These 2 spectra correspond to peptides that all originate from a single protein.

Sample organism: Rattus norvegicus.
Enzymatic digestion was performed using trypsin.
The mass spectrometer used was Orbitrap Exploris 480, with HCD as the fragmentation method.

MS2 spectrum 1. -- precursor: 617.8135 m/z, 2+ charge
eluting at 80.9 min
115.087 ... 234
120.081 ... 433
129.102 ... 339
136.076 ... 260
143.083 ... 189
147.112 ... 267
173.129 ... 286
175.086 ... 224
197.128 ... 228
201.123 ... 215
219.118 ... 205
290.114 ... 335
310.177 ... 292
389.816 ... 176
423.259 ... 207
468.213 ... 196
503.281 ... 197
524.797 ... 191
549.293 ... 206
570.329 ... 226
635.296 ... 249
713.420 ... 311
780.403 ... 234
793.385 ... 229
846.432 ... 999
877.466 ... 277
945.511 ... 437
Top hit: AAM[Oxidation]VFEFLYK, 0.99
Fragment assignments:
115.087,a2
120.081,imm. F
129.102,y1-H2O
136.076,imm. Y
143.083,b2
147.112,y1
290.114,b3
310.177,y2
423.259,y3
570.329,y4
846.432,y6
945.511,y7

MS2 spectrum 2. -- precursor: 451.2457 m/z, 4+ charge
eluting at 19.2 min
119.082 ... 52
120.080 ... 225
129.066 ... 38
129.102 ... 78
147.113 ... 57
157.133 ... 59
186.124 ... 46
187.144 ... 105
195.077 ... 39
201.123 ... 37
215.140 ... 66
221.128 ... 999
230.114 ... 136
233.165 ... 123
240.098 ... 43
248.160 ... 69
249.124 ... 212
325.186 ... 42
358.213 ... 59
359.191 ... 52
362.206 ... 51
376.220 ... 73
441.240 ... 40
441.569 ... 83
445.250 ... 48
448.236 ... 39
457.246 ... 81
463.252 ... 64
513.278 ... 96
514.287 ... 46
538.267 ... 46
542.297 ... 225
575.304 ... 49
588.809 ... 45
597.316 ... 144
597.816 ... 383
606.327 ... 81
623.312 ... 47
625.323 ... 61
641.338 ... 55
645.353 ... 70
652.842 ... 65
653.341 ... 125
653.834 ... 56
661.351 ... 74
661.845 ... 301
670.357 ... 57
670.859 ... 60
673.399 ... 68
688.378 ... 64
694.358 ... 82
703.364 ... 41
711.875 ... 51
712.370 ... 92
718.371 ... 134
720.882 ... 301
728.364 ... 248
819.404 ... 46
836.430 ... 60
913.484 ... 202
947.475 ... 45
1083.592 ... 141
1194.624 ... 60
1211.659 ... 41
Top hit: TFITQQGIK[Carbamidomethyl]SQHQTK, 0.90
Fragment assignments:
120.080,imm. F
129.102,y1-H2O
147.113,y1
187.144,internal IT-CO
215.140,internal IT
221.128,a2
230.114,internal TQ
248.160,y2
249.124,b2
358.213,y3-H2O
359.191,y3-NH3
362.206,b3
376.220,y3
445.250,b4-H2O
448.236,y7-H2O++
457.246,y7++
463.252,b4
513.278,y4
542.297,y9++
597.316,y10-H2O++
597.816,y10-NH3++
606.327,y10++
641.338,y5
645.353,b11++
661.351,y11-H2O++
661.845,y11-NH3++
670.357,y11++
670.859,y11++ isotope
711.875,y12-H2O++
712.370,y12-NH3++
720.882,y12++
728.364,y6
913.484,y7
1083.592,y9
1194.624,y10-NH3
1211.659,y10

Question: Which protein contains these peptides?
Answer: AP-2 complex subunit mu (Ap2m1, P84092).

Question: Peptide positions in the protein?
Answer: AAMVFEFLYK (75-84), TFITQQGIKSQHQTK (131-145).

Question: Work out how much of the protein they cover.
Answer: Coverage = 25/435 residues = 6%.